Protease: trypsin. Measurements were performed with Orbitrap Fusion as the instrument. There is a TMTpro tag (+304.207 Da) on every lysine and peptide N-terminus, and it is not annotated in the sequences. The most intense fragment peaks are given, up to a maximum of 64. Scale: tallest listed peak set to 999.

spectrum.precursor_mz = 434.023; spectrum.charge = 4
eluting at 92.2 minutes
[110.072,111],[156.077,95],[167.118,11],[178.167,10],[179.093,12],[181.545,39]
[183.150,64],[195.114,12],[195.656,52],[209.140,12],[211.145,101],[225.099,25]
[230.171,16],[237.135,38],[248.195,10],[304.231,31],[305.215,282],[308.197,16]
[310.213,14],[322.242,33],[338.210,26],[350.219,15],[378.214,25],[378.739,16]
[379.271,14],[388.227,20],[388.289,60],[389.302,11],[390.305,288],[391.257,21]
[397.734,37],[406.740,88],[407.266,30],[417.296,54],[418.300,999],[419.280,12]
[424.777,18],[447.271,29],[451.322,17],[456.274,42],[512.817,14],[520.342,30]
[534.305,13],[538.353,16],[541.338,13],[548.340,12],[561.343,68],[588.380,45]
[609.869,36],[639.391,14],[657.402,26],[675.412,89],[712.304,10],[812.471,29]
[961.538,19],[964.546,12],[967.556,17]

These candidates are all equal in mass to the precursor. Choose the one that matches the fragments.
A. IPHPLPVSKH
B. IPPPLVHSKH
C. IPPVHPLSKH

IPPPLVHSKH, option B. The b and y ions that match come to 7 for A, 11 for B and 8 for C.

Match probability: 99%
Fragment matches:
110.072 → imm(H)
156.077 → y1+
167.118 → internal PP-CO
183.150 → internal PL-CO
195.114 → internal PP
209.140 → internal VH-CO
211.145 → internal PL
225.099 → internal HS
237.135 → internal VH
305.215 → cleaved tag
308.197 → internal PPL
310.213 → internal PLV
338.210 → y3++
350.219 → internal LVH
390.305 → a1+
397.734 → y4-H2O++
406.740 → y4++
407.266 → internal PPLV
418.300 → b1+
447.271 → y5-H2O++
456.274 → y5++
512.817 → y6++
520.342 → internal SK
534.305 → internal PLVHS
561.343 → y7++
588.380 → y2+
609.869 → y8++
657.402 → y3-H2O+
675.412 → y3+
812.471 → y4+